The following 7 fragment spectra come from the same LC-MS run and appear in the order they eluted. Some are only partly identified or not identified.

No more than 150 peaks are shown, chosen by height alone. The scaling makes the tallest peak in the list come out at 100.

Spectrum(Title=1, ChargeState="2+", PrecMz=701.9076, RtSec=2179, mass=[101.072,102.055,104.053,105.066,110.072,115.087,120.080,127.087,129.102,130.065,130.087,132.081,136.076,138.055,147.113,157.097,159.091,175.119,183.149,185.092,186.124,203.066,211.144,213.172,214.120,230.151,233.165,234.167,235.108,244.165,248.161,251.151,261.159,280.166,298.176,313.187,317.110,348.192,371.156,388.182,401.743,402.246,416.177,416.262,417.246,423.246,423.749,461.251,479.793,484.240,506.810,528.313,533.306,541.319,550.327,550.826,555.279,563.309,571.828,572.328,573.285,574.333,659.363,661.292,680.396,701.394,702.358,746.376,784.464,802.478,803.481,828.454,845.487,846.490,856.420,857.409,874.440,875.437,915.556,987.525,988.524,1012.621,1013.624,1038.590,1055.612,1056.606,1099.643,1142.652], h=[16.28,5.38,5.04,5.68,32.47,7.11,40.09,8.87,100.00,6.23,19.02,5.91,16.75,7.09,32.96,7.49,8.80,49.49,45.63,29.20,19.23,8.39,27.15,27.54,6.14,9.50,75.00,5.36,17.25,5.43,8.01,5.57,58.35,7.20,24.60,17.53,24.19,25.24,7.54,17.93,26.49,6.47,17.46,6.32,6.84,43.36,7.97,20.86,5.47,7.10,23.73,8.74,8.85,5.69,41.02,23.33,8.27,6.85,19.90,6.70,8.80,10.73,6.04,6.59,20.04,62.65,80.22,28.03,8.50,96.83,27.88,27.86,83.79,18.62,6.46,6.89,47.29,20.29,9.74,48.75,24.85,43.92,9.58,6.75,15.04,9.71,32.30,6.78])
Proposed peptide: IFSPLPSKGGK(+43.01)TK
Reliability: 70%
Could also be: IFSPLPSK(+43.01)GGKTK 10%; anything else 20%
Fragment ions under the best match: 120.080 is F immonium | 129.102 is y1-H2O | 130.087 is y1-NH3 | 147.113 is y1 | 230.151 is y2-H2O | 233.165 is a2 | 234.167 is a2 13C | 248.161 is y2 | 261.159 is b2 | 280.166 is internal SPL-H2O | 298.176 is internal SPL | 313.187 is internal PSK | 348.192 is b3 | 423.246 is y8²⁺ | 423.749 is y8²⁺ 13C | 479.793 is y9²⁺ | 528.313 is y10²⁺ | 533.306 is y5 | 563.309 is y11-NH3²⁺ | 571.828 is y11²⁺ | 572.328 is y11²⁺ 13C | 828.454 is y8-NH3 | 845.487 is y8 | 846.490 is y8 13C | 1038.590 is y10-NH3 | 1055.612 is y10 | 1142.652 is y11

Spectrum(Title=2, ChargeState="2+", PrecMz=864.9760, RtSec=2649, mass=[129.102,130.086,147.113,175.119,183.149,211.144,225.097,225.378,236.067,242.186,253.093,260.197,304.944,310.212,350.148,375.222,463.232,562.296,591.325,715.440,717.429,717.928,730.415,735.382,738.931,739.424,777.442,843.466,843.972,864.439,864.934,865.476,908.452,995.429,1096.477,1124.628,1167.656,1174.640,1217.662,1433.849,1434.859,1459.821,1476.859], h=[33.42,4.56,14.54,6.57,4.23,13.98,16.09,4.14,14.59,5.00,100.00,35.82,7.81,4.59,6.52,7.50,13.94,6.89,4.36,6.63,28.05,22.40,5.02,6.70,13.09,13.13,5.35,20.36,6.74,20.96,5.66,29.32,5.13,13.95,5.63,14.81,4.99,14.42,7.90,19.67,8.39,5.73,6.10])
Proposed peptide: DHPLVSGHK(+43.01)GAVLDIK
Reliability: 80%
Could also be: anything else 20%
Fragment ions: 129.102 is y1-H2O | 130.086 is y1-NH3 | 147.113 is y1 | 183.149 is internal PL-CO | 211.144 is internal PL | 225.097 is a2 | 242.186 is y2-H2O | 253.093 is b2 | 260.197 is y2 | 310.212 is internal PLV | 350.148 is b3 | 375.222 is y3 | 463.232 is b4 | 562.296 is b5 | 591.325 is internal PLVSGH | 715.440 is y7 | 730.415 is y14-NH3²⁺ | 735.382 is b14²⁺ | 738.931 is y14²⁺ | 1167.656 is y11 | 1459.821 is y14-NH3 | 1476.859 is y14

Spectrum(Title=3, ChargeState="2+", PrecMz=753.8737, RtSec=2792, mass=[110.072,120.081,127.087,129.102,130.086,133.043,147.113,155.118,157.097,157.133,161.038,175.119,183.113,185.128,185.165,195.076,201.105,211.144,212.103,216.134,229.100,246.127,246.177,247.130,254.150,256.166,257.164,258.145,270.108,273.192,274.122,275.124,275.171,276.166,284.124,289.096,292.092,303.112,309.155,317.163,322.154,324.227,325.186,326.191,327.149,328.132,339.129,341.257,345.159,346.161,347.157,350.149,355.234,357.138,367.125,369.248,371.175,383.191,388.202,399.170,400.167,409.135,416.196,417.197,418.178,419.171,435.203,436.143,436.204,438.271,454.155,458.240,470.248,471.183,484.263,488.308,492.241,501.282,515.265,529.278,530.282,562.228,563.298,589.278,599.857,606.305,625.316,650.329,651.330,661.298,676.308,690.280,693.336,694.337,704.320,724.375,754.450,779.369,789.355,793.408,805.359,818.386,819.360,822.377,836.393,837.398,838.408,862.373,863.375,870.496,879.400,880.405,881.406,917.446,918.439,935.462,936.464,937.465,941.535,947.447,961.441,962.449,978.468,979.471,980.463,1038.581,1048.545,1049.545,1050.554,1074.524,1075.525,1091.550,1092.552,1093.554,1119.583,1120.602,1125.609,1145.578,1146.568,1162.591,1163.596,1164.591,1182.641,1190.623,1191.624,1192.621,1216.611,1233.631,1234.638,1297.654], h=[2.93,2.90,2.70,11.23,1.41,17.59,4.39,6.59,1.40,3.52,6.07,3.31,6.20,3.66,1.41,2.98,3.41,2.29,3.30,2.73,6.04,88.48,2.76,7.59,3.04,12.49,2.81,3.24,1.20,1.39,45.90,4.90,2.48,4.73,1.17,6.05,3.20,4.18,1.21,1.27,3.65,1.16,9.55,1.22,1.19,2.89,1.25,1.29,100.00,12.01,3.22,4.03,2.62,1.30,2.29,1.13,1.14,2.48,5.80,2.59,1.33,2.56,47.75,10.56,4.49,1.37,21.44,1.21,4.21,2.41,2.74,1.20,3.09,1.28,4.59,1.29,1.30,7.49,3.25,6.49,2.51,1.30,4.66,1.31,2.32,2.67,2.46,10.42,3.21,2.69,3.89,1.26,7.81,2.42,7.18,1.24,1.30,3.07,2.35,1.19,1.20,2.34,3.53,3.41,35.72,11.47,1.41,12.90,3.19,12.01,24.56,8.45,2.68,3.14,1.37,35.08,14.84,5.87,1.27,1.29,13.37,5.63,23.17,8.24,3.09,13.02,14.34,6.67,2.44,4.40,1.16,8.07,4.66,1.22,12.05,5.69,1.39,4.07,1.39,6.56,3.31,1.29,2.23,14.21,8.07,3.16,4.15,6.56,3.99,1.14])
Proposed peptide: C(+57.02)LAAIVGESK(+43.01)C(+57.02)QK
Reliability: 85%
Could also be: anything else 15%
PTMs: carbamidomethylation on C1, carbamylation on K10 and carbamidomethylation on C11
Precursor error: -0.1 ppm
Explained intensity: 59%
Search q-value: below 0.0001
Fragment ions: 129.102 is y1-H2O | 130.086 is y1-NH3 | 133.043 is a1 | 147.113 is y1 | 157.097 is internal VG | 157.133 is internal LA-CO | 185.128 is internal LA | 246.127 is a2 | 247.130 is a2 13C | 256.166 is internal LAA | 258.145 is y2-NH3 | 274.122 is b2 | 275.124 is b2 13C | 275.171 is y2 | 289.096 is internal C(+57.02)Q | 317.163 is a3 | 327.149 is b3-H2O | 345.159 is b3 | 346.161 is b3 13C | 355.234 is internal AAIV | 369.248 is internal LAAI | 388.202 is a4 | 416.196 is b4 | 417.197 is b4 13C | 418.178 is y3-NH3 | 419.171 is internal SK(+43.01)C(+57.02) | 435.203 is y3 | 436.204 is y3 13C | 529.278 is b5 | 530.282 is b5 13C | 589.278 is y4-NH3 | 606.305 is y4 | 676.308 is y5-NH3 | 693.336 is y5 | 694.337 is y5 13C | 805.359 is y6-NH3 | 822.377 is y6 | 862.373 is y7-NH3 | 863.375 is y7-NH3 13C | 879.400 is y7 | 880.405 is y7 13C | 881.406 is y7 13C2 | 961.441 is y8-NH3 | 962.449 is y8-NH3 13C | 978.468 is y8 | 979.471 is y8 13C | 1074.524 is y9-NH3 | 1075.525 is y9-NH3 13C | 1091.550 is y9 | 1092.552 is y9 13C | 1093.554 is y9 13C2 | 1162.591 is y10 | 1163.596 is y10 13C | 1164.591 is y10 13C2 | 1216.611 is y11-NH3 | 1233.631 is y11 | 1234.638 is y11 13C

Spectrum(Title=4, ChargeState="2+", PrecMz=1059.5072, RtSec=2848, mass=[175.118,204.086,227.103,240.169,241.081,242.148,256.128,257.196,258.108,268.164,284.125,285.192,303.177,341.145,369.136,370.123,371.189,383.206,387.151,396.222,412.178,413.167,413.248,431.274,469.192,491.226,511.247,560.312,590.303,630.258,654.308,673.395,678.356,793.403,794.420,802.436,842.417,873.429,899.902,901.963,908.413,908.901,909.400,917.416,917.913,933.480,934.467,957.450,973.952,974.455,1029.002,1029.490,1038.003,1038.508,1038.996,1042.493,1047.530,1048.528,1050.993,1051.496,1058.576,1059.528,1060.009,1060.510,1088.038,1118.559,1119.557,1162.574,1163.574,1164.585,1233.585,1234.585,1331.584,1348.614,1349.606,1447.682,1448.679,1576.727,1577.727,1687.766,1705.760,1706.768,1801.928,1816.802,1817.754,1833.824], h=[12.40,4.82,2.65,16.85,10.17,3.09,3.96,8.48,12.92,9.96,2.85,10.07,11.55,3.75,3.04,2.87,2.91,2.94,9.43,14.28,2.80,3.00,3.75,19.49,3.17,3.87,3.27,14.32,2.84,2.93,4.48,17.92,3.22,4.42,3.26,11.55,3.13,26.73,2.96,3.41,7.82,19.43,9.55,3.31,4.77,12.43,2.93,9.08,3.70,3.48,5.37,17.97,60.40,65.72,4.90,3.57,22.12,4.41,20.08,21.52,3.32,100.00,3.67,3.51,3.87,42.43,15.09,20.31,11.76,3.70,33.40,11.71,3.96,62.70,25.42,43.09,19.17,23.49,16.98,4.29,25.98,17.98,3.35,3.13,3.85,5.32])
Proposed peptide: (+43.01)-KLQEEVDDANMELEKQR
Reliability: 55%
Could also be: K(+43.01)LQEEVDDANMELEKQR 35%
Fragment ions under the best match: 175.118 is y1 | 242.148 is internal LQ | 257.196 is a2 | 258.108 is internal QE | 268.164 is b2-NH3 | 285.192 is b2 | 303.177 is y2 | 371.189 is internal LQE | 387.151 is internal QEE | 396.222 is b3-NH3 | 413.248 is b3 | 431.274 is y3 | 560.312 is y4 | 654.308 is b5-NH3 | 673.395 is y5 | 802.436 is y6 | 899.902 is b15-NH3²⁺ | 908.413 is b15²⁺ | 908.901 is y15-NH3²⁺ | 909.400 is y15-NH3²⁺ 13C | 917.416 is y15²⁺ | 917.913 is y15²⁺ 13C | 933.480 is y7 | 973.952 is y16²⁺ | 974.455 is y16²⁺ 13C | 1047.530 is y8 | 1048.528 is y8 13C | 1050.993 is prec-NH3²⁺ | 1051.496 is prec-NH3²⁺ 13C | 1118.559 is y9 | 1119.557 is y9 13C | 1233.585 is y10 | 1234.585 is y10 13C | 1331.584 is y11-NH3 | 1348.614 is y11 | 1349.606 is y11 13C | 1447.682 is y12 | 1448.679 is y12 13C | 1576.727 is y13 | 1577.727 is y13 13C | 1687.766 is b14 | 1705.760 is y14 | 1706.768 is y14 13C | 1816.802 is y15-NH3 | 1833.824 is y15

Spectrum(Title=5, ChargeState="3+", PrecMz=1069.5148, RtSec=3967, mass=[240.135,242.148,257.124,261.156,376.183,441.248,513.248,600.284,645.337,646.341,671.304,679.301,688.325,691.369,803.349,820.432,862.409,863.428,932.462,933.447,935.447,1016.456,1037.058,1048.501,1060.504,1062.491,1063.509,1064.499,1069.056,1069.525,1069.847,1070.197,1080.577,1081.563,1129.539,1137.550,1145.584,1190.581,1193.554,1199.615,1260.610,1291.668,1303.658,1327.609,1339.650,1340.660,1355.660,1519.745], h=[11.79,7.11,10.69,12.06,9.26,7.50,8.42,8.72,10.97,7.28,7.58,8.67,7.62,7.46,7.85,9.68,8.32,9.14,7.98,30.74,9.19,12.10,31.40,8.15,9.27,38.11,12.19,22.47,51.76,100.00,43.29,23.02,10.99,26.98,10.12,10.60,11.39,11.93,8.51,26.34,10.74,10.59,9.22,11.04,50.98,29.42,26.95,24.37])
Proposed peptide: LAQQLHEAM(+15.99)DGLGTEEKPIIDVMASHDNK
Reliability: 75%
Could also be: LAQQLHEAMDGLGTEEKPIIDVM(+15.99)ASHDNK 10%; LAQQLHEAMDGLGTEEKP(+15.99)IIDVMASHDNK 5%
Fragment ions under the best match: 257.124 is y4²⁺ | 261.156 is y2 | 376.183 is y3 | 441.248 is b4 | 513.248 is y4 | 600.284 is y5 | 671.304 is y6 | 820.432 is b7 | 863.428 is y15²⁺ | 933.447 is y17-H2O²⁺ | 1016.456 is y9 | 1063.509 is prec-H2O³⁺ | 1069.525 is prec³⁺ | 1129.539 is y10 | 1339.650 is y12 | 1340.660 is y12 13C

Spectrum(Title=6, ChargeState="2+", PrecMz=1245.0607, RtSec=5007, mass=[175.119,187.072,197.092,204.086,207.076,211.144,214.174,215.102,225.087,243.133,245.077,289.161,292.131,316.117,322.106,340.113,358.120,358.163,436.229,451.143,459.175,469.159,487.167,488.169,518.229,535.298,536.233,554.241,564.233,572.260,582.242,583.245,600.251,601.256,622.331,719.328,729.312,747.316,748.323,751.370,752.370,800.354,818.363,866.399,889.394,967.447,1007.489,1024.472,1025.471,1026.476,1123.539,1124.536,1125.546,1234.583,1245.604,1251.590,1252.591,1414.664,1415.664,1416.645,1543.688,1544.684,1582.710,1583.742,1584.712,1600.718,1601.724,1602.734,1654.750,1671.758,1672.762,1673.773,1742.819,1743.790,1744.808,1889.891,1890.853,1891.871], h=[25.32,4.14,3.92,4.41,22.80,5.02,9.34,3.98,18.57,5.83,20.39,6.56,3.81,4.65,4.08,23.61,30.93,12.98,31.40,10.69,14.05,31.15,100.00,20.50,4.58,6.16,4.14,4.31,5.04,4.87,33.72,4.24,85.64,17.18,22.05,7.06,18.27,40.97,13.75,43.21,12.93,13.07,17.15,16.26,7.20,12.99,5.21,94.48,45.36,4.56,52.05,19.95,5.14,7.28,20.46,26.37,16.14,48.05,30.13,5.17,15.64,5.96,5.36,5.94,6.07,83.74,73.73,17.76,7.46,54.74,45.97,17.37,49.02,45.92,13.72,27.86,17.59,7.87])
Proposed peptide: (+42.01)-EADELFAAGEYQVGTDESVFNR
Reliability: 80%
Could also be: anything else 20%
Fragment ions: 175.119 is y1 | 187.072 is internal AD | 215.102 is a2 | 225.087 is b2-H2O | 243.133 is internal EL | 245.077 is internal DE | 289.161 is y2 | 292.131 is internal YQ | 340.113 is b3-H2O | 358.120 is b3 | 358.163 is internal DEL | 436.229 is y3 | 459.175 is a4 | 469.159 is b4-H2O | 487.167 is b4 | 488.169 is b4 13C | 535.298 is y4 | 572.260 is a5 | 582.242 is b5-H2O | 583.245 is b5-H2O 13C | 600.251 is b5 | 601.256 is b5 13C | 622.331 is y5 | 719.328 is a6 | 729.312 is b6-H2O | 747.316 is b6 | 748.323 is b6 13C | 751.370 is y6 | 752.370 is y6 13C | 800.354 is b7-H2O | 818.363 is b7 | 866.399 is y7 | 889.394 is b8 | 967.447 is y8 | 1024.472 is y9 | 1025.471 is y9 13C | 1026.476 is y9 13C2 | 1123.539 is y10 | 1124.536 is y10 13C | 1125.546 is y10 13C2 | 1234.583 is y11-NH3 | 1251.590 is y11 | 1252.591 is y11 13C | 1414.664 is y12 | 1415.664 is y12 13C | 1543.688 is y13 | 1544.684 is y13 13C | 1582.710 is y14-H2O | 1600.718 is y14 | 1601.724 is y14 13C | 1602.734 is y14 13C2 | 1654.750 is y15-NH3 | 1671.758 is y15 | 1672.762 is y15 13C | 1673.773 is y15 13C2

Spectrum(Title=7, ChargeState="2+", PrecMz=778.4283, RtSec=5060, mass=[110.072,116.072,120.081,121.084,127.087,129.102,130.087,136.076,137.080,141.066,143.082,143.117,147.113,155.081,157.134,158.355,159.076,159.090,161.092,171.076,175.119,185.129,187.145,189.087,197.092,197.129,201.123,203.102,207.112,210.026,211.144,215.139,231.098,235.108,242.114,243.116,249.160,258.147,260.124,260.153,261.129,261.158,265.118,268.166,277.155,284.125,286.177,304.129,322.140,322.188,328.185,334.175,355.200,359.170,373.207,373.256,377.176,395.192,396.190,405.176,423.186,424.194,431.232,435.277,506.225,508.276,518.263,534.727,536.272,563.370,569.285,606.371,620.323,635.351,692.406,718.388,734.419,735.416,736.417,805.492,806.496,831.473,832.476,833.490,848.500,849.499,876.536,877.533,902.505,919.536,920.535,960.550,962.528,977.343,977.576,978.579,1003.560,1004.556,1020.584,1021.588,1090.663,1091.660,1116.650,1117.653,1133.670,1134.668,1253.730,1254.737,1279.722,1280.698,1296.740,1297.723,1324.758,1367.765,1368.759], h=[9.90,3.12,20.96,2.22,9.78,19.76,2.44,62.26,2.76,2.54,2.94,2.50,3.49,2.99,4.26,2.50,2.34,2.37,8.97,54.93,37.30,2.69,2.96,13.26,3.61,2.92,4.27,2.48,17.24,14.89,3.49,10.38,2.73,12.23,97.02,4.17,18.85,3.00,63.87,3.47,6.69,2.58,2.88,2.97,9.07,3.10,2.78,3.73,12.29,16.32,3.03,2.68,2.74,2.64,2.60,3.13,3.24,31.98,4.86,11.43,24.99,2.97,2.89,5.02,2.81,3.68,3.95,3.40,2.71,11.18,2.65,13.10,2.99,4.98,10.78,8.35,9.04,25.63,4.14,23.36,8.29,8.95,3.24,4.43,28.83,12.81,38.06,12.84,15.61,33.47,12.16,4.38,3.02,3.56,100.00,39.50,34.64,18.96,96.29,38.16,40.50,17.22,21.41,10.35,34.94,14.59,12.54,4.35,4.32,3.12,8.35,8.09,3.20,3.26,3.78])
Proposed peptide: TSAYITAIEK(+43.01)IFR
Reliability: 90%
Could also be: -
PTMs: carbamylation on K10
Precursor error: +0.9 ppm
Explained intensity: 67%
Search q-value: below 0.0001
Fragment ions: 120.081 is F immonium | 121.084 is F immonium 13C | 136.076 is Y immonium | 137.080 is Y immonium 13C | 141.066 is internal SA-H2O | 157.134 is internal AI-CO | 159.076 is internal SA | 161.092 is a2 | 171.076 is b2-H2O | 175.119 is y1 | 185.129 is internal AI | 187.145 is internal IT-CO | 189.087 is b2 | 197.129 is internal IT-H2O | 207.112 is internal AY-CO | 215.139 is internal IT | 235.108 is internal AY | 242.114 is b3-H2O | 243.116 is b3-H2O 13C | 249.160 is internal YI-CO | 260.124 is b3 | 261.129 is b3 13C | 261.158 is internal IF | 268.166 is internal ITA-H2O | 277.155 is internal YI | 286.177 is internal ITA | 304.129 is internal SAY-H2O | 322.140 is internal SAY | 322.188 is y2 | 395.192 is a4 | 405.176 is b4-H2O | 423.186 is b4 | 424.194 is b4 13C | 508.276 is a5 | 518.263 is b5-H2O | 536.272 is b5 | 606.371 is y4 | 718.388 is y5-NH3 | 735.416 is y5 | 736.417 is y5 13C | 831.473 is y6-NH3 | 832.476 is y6-NH3 13C | 848.500 is y6 | 849.499 is y6 13C | 902.505 is y7-NH3 | 919.536 is y7 | 920.535 is y7 13C | 1003.560 is y8-NH3 | 1004.556 is y8-NH3 13C | 1020.584 is y8 | 1021.588 is y8 13C | 1116.650 is y9-NH3 | 1117.653 is y9-NH3 13C | 1133.670 is y9 | 1134.668 is y9 13C | 1296.740 is y10 | 1367.765 is y11 | 1368.759 is y11 13C

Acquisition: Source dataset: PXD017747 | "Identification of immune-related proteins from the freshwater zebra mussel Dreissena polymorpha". Material from Dreissena polymorpha was analysed. Protease used: trypsin. What were the spectra measured on? Q Exactive HF.